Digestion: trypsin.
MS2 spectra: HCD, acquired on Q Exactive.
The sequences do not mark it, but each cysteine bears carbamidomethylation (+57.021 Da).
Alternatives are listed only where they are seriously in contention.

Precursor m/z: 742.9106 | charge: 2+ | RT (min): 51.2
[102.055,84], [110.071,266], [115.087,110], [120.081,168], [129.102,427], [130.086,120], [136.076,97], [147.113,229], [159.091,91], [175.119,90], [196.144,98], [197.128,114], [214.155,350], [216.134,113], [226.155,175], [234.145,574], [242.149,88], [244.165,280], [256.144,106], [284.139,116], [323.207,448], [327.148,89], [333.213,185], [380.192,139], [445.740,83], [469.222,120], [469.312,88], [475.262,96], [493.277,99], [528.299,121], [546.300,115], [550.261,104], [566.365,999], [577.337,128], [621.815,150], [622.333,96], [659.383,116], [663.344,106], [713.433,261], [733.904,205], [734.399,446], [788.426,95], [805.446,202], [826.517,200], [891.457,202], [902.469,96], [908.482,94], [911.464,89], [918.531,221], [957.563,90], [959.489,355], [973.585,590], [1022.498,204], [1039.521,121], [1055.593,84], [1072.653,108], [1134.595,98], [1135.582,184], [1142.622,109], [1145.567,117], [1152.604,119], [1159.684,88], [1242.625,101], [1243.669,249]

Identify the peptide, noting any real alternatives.
QITSHLLDMLVSK - 0.99

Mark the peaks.
234.15 -> y2 | 734.40 -> prec-17^2 | 129.10 -> y1-18 | 214.16 -> a2 | 110.07 -> Imm-H | 1243.67 -> y11 | 147.11 -> y1 | 918.53 -> y8 | 733.90 -> prec-18^2 | 1022.50 -> b9-17 | 891.46 -> b8-17 | 805.45 -> y7 | 333.21 -> y3 | 1135.58 -> b10-17 | 577.34 -> y5 | 528.30 -> y9^2 | 1039.52 -> b9 | 130.09 -> y1-17 | 1152.60 -> b10 | 216.13 -> y2-18 | 1142.62 -> y10 | 663.34 -> b6-17 | 550.26 -> b5-17 | 1134.60 -> b10-18 | 622.33 -> y11^2 | 788.43 -> y7-17 | 908.48 -> b8 | 242.15 -> b2 | 1055.59 -> y9 | 445.74 -> b8-18^2

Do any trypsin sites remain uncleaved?
No site was missed.

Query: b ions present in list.
b2, b8, b9 and b10.

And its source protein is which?
Protein unc-45 homolog B (UNC45B, Q8IWX7), residues 277 to 289.

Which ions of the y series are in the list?
y1, y2, y3, y5, y7, y8, y9, y10 and y11.